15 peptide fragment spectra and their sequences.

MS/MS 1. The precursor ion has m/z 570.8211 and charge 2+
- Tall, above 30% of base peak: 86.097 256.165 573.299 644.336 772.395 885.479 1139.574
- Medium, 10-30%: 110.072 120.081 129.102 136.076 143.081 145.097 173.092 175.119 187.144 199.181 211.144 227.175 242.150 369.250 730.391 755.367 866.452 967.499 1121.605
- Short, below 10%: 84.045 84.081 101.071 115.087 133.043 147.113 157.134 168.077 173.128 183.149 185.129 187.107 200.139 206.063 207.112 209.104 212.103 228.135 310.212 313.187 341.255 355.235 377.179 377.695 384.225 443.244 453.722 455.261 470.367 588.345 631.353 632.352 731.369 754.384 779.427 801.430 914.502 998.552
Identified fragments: imm(Q-NH3) 84.045, imm(L/I) 86.097, imm(Q) 101.071, a2 115.087, b2 143.081, internal AI-CO 157.134, y1 175.119, internal AI 185.129, internal VS 187.107, internal IL-CO 199.181, internal IL 227.175, internal LQ 242.150, b3 256.165, internal LQA 313.187, a4 341.255, internal ILQ 355.235, b4 369.250, y3 377.179, y7-H2O^2 377.695, y8^2 443.244, y5 573.299, y6 644.336, y7-H2O 754.384, y7-NH3 755.367, y7 772.395, y8 885.479
Likeliest peptide: AAILQAPVSDR [0.99]
Order taken from the database: P7-V8, S9-D10

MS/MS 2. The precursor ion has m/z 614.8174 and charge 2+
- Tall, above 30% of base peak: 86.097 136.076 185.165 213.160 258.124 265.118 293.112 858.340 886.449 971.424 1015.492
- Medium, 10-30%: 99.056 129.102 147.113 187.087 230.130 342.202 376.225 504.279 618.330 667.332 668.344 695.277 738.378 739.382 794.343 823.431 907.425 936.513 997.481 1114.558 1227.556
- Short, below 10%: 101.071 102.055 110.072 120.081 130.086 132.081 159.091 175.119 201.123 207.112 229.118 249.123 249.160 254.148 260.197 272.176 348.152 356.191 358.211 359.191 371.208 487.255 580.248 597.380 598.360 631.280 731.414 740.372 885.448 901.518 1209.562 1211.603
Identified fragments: imm(L/I) 86.097, imm(Q) 101.071, imm(E) 102.055, y1-H2O 129.102, y1-NH3 130.086, imm(Y) 136.076, y1 147.113, y2 260.197, a2 265.118, b2 293.112, y7 823.431, y8 936.513
Likeliest peptide: YEISQNAYIK [0.90]
Order taken from the database: Y1-E2, S4-Y8

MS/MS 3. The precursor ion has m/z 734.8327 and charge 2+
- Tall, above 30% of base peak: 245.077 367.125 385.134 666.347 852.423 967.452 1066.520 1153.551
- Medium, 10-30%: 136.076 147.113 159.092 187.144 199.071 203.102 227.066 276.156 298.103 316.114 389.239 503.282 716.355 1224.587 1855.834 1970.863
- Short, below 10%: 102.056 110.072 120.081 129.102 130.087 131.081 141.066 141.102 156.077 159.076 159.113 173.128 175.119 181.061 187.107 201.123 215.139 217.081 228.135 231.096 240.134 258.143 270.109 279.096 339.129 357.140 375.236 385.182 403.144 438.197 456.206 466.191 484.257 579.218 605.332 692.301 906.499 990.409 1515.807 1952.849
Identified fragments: a1 102.056, y1-H2O 129.102, y1-NH3 130.087, internal AS-CO 131.081, imm(Y) 136.076, internal AS-H2O 141.066, y1 147.113, internal AS 159.076, imm(W) 159.092, internal SV-CO 159.113, internal SV 187.107, a2 217.081, b2-H2O 227.066, internal NL 228.135, b2 245.077, y2-H2O 258.143, y2 276.156, b3-H2O 298.103, b3 316.114, b4-H2O 385.134, y3 389.239, b4 403.144, y4 503.282, internal DWYN 579.218, y5 666.347, y6 852.423, y7 967.452, y8 1066.520, y9 1153.551, y10 1224.587
Likeliest peptide: EDASVDWYNLEK [0.99]
Order taken from the database: E1-D2

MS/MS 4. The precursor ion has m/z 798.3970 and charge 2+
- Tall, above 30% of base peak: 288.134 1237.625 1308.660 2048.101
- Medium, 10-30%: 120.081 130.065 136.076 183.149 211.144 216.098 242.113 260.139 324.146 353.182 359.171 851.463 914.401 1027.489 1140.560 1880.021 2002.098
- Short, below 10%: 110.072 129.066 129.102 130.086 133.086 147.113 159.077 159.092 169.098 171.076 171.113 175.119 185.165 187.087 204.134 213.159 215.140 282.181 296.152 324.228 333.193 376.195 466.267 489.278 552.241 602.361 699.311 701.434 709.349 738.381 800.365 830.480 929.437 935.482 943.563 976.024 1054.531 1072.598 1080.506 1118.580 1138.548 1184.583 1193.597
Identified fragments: imm(F) 120.081, y1-H2O 129.102, y1-NH3 130.086, y1 147.113, imm(W) 159.092, internal AP 169.098, internal PL-CO 183.149, y2 204.134, internal PL 211.144, internal NT 216.098, a2 260.139, internal APL 282.181, b2 288.134, internal PLL 324.228, b3 359.171, y5 552.241, y6 699.311, y7 800.365, y8 914.401, y9 1027.489, y11 1237.625, y12 1308.660
Likeliest peptide: TWAPLLNTFC[Carbamidomethyl]TSGK [0.99]
Order taken from the database: T1-W2, P4-L5, C10-S12

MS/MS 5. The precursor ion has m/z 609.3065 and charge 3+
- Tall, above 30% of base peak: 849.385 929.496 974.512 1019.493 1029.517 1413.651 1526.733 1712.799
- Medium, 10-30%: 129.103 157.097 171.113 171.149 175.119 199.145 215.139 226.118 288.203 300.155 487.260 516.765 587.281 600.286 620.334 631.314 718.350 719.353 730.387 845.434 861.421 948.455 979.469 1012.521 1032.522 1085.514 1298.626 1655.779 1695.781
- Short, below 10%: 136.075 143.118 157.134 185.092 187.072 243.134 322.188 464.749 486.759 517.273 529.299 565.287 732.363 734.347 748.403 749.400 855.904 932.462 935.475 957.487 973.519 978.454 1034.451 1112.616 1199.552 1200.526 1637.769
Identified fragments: a2 143.118, b2 171.113, y1 175.119, y3^2 226.118, b3 300.155, y2 322.188, y10^2 600.286, y7 849.385, y8 948.455, y9 1085.514, y10 1199.552, y11 1298.626, y12 1413.651, y13 1526.733, y14-H2O 1637.769, y14 1655.779, y15-NH3 1695.781, y15 1712.799
Likeliest peptide: LGELDVNHVSSSHEFR [0.90]
Order taken from the database: S10-H13

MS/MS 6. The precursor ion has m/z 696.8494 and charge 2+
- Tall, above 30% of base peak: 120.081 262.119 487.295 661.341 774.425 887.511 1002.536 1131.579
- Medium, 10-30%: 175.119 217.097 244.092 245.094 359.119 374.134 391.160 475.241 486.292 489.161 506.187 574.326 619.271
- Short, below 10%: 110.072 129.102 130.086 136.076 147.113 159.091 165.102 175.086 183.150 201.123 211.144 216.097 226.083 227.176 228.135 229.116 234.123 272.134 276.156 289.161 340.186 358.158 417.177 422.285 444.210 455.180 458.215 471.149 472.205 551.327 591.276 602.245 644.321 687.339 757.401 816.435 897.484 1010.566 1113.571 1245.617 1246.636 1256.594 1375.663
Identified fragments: imm(F) 120.081, imm(W) 159.091, y1 175.119, internal IS 201.123, internal NE-CO 216.097, internal NE-H2O 226.083, internal II 227.176, internal DI 229.116, a2 234.123, internal NE 244.092, b2-NH3 245.094, b2 262.119, y2-NH3 272.134, y2 289.161, internal EDI 358.158, internal NED 359.119, b3-NH3 374.134, b3 391.160, y3-NH3 458.215, internal NEDI 472.205, y3 475.241, b4-NH3 489.161, b4 506.187, a5 591.276, b5-NH3 602.245, b5 619.271, y5-NH3 644.321, y5 661.341, y6-NH3 757.401, y6 774.425, y7 887.511, y8 1002.536, y9-H2O 1113.571, y9 1131.579, y10 1245.617
Likeliest peptide: FNEDIISVWNR [0.99]
Order taken from the database: S7-V8

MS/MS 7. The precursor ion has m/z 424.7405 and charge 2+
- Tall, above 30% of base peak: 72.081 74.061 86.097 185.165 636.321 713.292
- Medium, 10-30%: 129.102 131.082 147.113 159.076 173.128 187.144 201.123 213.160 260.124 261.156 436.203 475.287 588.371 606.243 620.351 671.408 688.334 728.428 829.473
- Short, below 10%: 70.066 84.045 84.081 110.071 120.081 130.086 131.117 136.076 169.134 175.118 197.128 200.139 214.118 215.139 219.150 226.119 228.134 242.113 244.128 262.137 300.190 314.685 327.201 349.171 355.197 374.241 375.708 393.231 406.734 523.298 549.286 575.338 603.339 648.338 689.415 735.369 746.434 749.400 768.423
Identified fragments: imm(V) 72.081, imm(K-NH3) 84.081, imm(L/I) 86.097, y1-H2O 129.102, y1-NH3 130.086, y1 147.113, internal IS-CO 173.128, a2 185.165, internal IS 201.123, b2 213.160, y2-H2O 244.128, y2 262.137, b3 300.190, y3 349.171, y4 436.203, y5 549.286, y6 636.321, y7 749.400
Likeliest peptide: VISISSDK [0.99]
Order taken from the database: none

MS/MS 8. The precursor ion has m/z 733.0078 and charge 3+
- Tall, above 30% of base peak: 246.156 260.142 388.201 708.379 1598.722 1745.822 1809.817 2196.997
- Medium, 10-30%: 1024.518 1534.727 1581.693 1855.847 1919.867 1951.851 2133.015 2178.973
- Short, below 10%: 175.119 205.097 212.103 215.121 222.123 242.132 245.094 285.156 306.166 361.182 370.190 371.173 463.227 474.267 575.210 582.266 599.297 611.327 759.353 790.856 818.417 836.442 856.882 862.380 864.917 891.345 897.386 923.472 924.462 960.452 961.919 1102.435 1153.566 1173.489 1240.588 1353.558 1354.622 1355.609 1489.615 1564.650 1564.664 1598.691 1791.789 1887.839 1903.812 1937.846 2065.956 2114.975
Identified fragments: y1 175.119, internal PN 212.103, b2-H2O 242.132, internal PM[Oxidation] 245.094, y2 246.156, b2 260.142, y5^2 306.166, y3 361.182, b3-H2O 370.190, b3-NH3 371.173, b3 388.201, internal PHLD 463.227, y4 474.267, internal PM[Oxidation]NSE 575.210, b5-NH3 582.266, b5 599.297, y5 611.327, y6 708.379, y14-H2O^2 790.856, y7-H2O 818.417, y7 836.442, y15^2 856.882, b15^2 862.380, y8 923.472, y9 1024.518, y10 1153.566, b10 1173.489, y11 1240.588, y12 1354.622, y14-CH4SO 1534.727, y14-NH3 1581.693, y14 1598.722, y16-CH4SO 1745.822, y16-H2O 1791.789, y16 1809.817, y17-H2O 1919.867, b17 1951.851, y18 2065.956, precursor 2196.997
Likeliest peptide: MKQPNPM[Oxidation]NSETSQPHLDAR [0.99]
Order taken from the database: P6-M7

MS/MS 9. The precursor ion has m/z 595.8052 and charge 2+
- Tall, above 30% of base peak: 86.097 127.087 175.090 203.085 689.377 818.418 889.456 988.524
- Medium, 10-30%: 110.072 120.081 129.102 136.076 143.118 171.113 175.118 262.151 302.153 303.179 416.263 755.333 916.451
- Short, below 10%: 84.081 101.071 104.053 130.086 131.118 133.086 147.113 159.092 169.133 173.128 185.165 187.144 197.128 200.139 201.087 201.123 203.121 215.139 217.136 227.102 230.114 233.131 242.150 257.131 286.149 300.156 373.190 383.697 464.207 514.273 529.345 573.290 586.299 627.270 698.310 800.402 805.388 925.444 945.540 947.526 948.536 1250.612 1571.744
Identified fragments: imm(L/I) 86.097, imm(Q) 101.071, imm(M) 104.053, internal VA-CO 143.118, internal VA 171.113, a2 175.090, y1 175.118, internal AE 201.087, b2 203.085, internal LQ 242.150, y2-NH3 286.149, internal VAE 300.156, b3 302.153, y2 303.179, b4 373.190, y3 416.263, y4 529.345, y5 689.377, y6-H2O 800.402, y6 818.418, y7 889.456, y8 988.524
Likeliest peptide: AMVAEC[Carbamidomethyl]LLQR [0.99]
Order taken from the database: A1-M2

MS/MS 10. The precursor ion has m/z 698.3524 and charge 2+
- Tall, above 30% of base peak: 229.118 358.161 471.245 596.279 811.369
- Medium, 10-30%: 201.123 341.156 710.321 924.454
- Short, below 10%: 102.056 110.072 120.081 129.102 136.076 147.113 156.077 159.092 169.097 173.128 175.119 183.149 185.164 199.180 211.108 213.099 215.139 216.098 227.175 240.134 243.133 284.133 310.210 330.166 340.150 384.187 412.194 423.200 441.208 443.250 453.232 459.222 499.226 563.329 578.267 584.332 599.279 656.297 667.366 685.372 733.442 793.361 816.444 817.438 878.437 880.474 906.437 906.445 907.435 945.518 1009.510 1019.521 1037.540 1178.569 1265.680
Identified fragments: imm(E) 102.056, imm(F) 120.081, imm(W) 159.092, a2 173.128, y1 175.119, b2 201.123, y4 563.329, b5-CH4SO 599.279, y6 733.442, y7 880.474, y8-CH4SO 945.518, y8 1009.510, y9-NH3 1178.569
Likeliest peptide: SLWEM[Oxidation]GLQLFR [0.90]
Order taken from the database: S1-L2, G6-L7, Q8-F10

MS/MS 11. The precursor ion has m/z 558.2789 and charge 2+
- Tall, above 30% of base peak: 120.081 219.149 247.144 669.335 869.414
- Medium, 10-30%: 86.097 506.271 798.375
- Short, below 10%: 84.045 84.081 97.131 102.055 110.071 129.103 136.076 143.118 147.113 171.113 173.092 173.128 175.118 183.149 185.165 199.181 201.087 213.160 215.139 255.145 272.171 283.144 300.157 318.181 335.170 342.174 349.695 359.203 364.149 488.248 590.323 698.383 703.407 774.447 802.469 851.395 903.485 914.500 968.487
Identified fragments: imm(E-H2O) 84.045, imm(E) 102.055, imm(F) 120.081, imm(Y) 136.076, internal VA-CO 143.118, internal VA 171.113, internal AE-CO 173.092, y1 175.118, internal AE 201.087, a2 219.149, b2 247.144, y2-NH3 255.145, y2 272.171, internal VAE 300.157, b3 318.181, y5^2 335.170, y3-NH3 342.174, y3 359.203, internal AEY 364.149, y4 506.271, y5 669.335, y6 798.375, y7-H2O 851.395, y7 869.414, y8 968.487
Likeliest peptide: FVAEYFSPR [0.99]
Order taken from the database: none

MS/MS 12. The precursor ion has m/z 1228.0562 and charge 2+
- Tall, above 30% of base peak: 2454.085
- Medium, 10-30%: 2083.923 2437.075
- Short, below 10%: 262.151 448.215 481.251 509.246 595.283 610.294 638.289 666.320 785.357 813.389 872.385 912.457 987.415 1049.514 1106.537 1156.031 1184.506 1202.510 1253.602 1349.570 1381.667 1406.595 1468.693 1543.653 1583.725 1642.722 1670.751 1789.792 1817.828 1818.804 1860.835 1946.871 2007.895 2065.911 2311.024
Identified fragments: y2 262.151, y4 448.215, a6 481.251, b6 509.246, y5 595.283, a7 610.294, b7 638.289, y6 666.320, b8 785.357, y7 813.389, b9 872.385, y8 912.457, b10 987.415, y9 1049.514, y10 1106.537, y21^2 1156.031, b12-H2O 1184.506, b12 1202.510, y11 1253.602, b13 1349.570, y12 1381.667, b14 1406.595, y13 1468.693, b15 1543.653, y14 1583.725, b16 1642.722, y15 1670.751, b17 1789.792, y16 1817.828, b18 1860.835, y17 1946.871, b19 2007.895, y18-H2O 2065.911, y18 2083.923
Likeliest peptide: SGGGIHEFSDSQFGHVFAFGESR [0.99]
Order taken from the database: S1-G2, G3-I5, G20-E21, S22-R23

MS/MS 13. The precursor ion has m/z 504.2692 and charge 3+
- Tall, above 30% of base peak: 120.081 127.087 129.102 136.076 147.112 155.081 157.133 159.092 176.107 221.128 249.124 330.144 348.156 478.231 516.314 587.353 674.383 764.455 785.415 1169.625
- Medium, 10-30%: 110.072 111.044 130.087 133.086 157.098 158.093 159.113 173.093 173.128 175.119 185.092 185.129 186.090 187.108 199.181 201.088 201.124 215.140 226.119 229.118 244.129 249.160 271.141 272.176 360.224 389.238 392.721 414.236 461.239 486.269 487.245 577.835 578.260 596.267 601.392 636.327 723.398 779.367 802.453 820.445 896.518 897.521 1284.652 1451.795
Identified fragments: imm(F) 120.081, y1-H2O 129.102, y1-NH3 130.087, imm(Y) 136.076, y1 147.112, a2 221.128, b2 249.124, internal GVN 271.141, internal PSY-H2O 330.144, internal PSY 348.156, y3 360.224, y8-H2O^2 392.721, internal PSYI 461.239, y5 516.314, b5-H2O 578.260, y6 587.353, b5 596.267, y7 674.383, y8-NH3 785.415, y8 802.453, y9-H2O 897.521
Likeliest peptide: FTPSYIQSAGVNVK [0.99]
Order taken from the database: F1-T2, P3-Y5, G10-V11, N12-V13

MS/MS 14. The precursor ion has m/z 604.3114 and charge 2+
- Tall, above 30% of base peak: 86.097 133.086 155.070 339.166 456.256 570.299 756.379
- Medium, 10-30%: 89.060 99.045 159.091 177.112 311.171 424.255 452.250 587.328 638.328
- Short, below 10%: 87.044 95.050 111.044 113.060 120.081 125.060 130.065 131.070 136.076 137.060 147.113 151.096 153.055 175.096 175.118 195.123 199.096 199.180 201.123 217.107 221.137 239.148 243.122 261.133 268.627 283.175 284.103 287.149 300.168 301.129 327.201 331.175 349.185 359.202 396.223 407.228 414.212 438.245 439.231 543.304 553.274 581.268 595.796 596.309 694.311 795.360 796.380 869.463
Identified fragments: imm(L/I) 86.097, imm(W) 159.091, y1 175.118, internal LW 300.168, internal WN 301.129, a3 311.171, b3 339.166, y3 359.202, internal LWN 414.212, a4 424.255, y4-H2O 438.245, y4-NH3 439.231, b4 452.250, y4 456.256, y5-NH3 553.274, y5 570.299, precursor-NH3^2 595.796, b5 638.328, y6 756.379, y7 869.463
Likeliest peptide: [Gln->pyro-Glu]-QNLLWNPPSR [0.90]
Order taken from the database: Q1-L3, P8-S9

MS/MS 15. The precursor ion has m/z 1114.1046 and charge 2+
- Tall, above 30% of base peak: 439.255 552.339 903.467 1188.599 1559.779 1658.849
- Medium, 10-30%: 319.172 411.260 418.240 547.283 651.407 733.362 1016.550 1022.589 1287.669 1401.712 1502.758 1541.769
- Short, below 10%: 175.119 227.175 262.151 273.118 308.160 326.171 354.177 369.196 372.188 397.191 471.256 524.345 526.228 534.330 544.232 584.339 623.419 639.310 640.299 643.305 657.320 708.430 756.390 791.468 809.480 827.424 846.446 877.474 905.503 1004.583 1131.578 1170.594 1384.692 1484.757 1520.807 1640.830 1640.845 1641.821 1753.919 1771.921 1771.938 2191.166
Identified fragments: y1 175.119, internal LL 227.175, y2 262.151, internal GTN 273.118, y3 319.172, b3-NH3 326.171, internal VGTN 372.188, y4 418.240, b4-NH3 439.255, y5 547.283, b5-NH3 552.339, b6-NH3 651.407, b7-NH3 708.430, y6 733.362, b8-NH3 809.480, y7 846.446, y8 903.467, y9 1016.550, b10-NH3 1022.589, y10 1131.578, y11-H2O 1170.594, y11 1188.599, y12 1287.669, y13-NH3 1384.692, y13 1401.712, y14-H2O 1484.757, y14 1502.758, y15-H2O 1541.769, y15 1559.779, y16-H2O 1640.845, y16-NH3 1641.821, y16 1658.849, y17-H2O 1753.919, y17 1771.938
Likeliest peptide: QTLLLVGTNVGDIGLWEVGSR [0.99]
Order taken from the database: Q1-L4

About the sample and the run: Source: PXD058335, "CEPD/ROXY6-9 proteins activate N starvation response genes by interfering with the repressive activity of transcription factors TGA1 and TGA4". The biological material was derived from Arabidopsis thaliana. Digested with trypsin. Data were collected on Q Exactive HF. The peak lists were processed by MaxQuant, which moves fragments of known charge to their 1+ m/z.